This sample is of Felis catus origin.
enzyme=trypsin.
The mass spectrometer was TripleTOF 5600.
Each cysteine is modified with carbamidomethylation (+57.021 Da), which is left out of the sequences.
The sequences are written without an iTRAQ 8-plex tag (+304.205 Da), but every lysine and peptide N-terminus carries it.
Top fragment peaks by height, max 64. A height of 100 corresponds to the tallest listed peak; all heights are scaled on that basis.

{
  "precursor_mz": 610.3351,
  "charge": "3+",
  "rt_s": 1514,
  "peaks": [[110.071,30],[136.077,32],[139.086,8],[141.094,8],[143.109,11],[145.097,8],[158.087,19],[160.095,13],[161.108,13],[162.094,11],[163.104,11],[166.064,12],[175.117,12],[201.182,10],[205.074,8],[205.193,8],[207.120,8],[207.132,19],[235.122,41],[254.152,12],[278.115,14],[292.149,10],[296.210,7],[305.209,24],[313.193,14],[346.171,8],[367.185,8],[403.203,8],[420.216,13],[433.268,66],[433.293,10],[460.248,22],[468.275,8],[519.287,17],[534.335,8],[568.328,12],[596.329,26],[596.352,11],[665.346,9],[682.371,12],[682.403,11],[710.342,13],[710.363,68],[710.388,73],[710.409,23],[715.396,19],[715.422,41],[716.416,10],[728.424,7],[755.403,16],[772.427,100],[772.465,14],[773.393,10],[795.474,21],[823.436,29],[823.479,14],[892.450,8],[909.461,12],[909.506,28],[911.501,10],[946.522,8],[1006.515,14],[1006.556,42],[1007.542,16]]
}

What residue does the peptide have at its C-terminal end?
R = arginine.

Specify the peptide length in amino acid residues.
Its length is 14 residues.

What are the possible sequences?
QYNIPHGPVVGSTR
P(correct): 99%

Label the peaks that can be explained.
y1 (175.12), y4 (420.22), y5 (519.29), y7 (715.42), y8 (772.43), y9 (909.51), y10 (1006.56), b1 (433.27), b2 (596.33), b3 (710.39), y3-NH3 (346.17), y8-NH3 (755.40), y9-NH3 (892.45), a2 (568.33), a3 (682.37), immonium H (110.07), immonium Y (136.08), cleaved tag (305.21)

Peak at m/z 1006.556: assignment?
Assignment for m/z 1006.556: y10, i.e. the last 10 residues (PHGPVVGSTR), charge 1+.

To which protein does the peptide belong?
LEM domain-containing protein (EMD, A0ABI7VTM4), residues 18 to 31.